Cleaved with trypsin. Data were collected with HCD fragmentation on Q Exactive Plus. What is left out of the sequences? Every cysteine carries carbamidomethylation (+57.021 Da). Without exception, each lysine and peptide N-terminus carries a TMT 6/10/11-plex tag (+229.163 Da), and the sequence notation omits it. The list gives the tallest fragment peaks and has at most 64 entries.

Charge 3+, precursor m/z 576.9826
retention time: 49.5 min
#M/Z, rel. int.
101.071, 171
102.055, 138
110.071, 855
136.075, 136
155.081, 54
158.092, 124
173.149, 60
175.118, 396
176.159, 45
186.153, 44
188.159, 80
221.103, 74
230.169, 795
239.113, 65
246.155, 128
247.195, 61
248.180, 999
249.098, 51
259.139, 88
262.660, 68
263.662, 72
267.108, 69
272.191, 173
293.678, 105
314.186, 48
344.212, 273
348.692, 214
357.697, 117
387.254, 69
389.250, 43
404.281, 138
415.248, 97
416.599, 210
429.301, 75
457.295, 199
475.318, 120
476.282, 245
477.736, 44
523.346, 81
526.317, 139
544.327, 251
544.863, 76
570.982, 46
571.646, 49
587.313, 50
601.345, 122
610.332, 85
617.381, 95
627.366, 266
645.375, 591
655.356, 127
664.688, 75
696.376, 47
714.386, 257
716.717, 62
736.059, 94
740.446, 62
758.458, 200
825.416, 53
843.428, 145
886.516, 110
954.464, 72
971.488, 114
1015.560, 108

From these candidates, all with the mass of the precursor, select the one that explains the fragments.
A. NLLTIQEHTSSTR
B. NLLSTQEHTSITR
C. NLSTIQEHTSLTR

C

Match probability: 99%
Peak labels:
- 101.07: imm Q
- 102.06: imm E
- 110.07: imm H
- 158.09: y1-NH3
- 175.12: y1
- 221.10: internal-HT-H2O
- 230.17: intact tag
- 239.11: internal-HT
- 249.10: internal-EH-H2O
- 259.14: y2-NH3
- 267.11: internal-EH
- 344.21: b1
- 348.69: y6-H2O^2+
- 357.70: y6^2+
- 389.25: y3
- 429.30: a2
- 457.30: b2
- 476.28: y4
- 477.74: y8-NH3^2+
- 526.32: b3-H2O
- 544.33: b3
- 570.98: p-H2O^3+
- 617.38: a4
- 627.37: b4-H2O
- 645.38: b4
- 696.38: y6-H2O
- 714.39: y6
- 740.45: b5-H2O
- 758.46: b5
- 825.42: y7-H2O
- 843.43: y7
- 886.52: b6
- 954.46: y8-NH3
- 971.49: y8
- 1015.56: b7